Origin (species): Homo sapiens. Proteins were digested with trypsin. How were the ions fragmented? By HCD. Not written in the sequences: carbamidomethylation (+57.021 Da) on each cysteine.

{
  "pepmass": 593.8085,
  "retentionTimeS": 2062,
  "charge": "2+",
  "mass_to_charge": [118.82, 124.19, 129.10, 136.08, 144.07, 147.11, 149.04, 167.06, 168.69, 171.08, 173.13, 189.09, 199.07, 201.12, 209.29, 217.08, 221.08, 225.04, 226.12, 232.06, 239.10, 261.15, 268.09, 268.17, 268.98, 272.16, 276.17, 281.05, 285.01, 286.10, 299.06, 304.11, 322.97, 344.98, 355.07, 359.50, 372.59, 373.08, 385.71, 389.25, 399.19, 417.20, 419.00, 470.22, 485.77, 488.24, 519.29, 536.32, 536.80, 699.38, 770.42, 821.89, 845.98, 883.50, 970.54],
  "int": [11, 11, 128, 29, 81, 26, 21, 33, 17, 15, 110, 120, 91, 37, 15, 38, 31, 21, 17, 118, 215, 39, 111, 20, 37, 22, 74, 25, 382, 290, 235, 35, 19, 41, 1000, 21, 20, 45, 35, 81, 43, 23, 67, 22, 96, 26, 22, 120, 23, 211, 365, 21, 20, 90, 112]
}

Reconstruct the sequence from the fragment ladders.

With a charge of 2+, the precursor at m/z 593.8085 amounts to 1185.602 Da as a neutral molecule.

The y-ion series, read from the C-terminus, with a start of 19.018 (water plus a proton):
y1 147.11: +128.09 = K
y2 261.15: +114.04 = N
y3 389.25: +128.10 = K
y4 536.32: +147.07 = F
y5 699.38: +163.06 = Y
y6 770.42: +71.04 = A
y7 883.50: +113.08 = L/I
y8 970.54: +87.04 = S
Beyond the last y ion, up to the whole peptide (MH+): 216.07 = possibly D + T, or E + S (order not shown)

b series, N-terminal residue first, counted from a proton (1.007):
b2 217.08: +216.07 = possibly D + T, or E + S (order not shown)
b3 304.11: +87.03 = S
b4 417.20: +113.09 = L/I
b5 488.24: +71.04 = A

From these steps alone: (216.07 Da)SLAYFKNK. I and L are not distinguished.

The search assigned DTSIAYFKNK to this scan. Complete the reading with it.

- DT: calculated 216.075, observed 216.07
Peptide mass: 1185.603 Da (calculated).

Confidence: very high, 99%
Peaks accounted for:
y1-H2O: 129.10
Imm-Y: 136.08
y1: 147.11
a2: 189.09
b2-H2O: 199.07
b2: 217.08
y2: 261.15
int(SIA): 272.16
b3-H2O: 286.10
b3: 304.11
y6 2+: 385.71
y3: 389.25
b4-H2O: 399.19
b4: 417.20
b5-H2O: 470.22
y8 2+: 485.77
b5: 488.24
y4-NH3: 519.29
y4: 536.32
y5: 699.38
y6: 770.42
y7: 883.50
y8: 970.54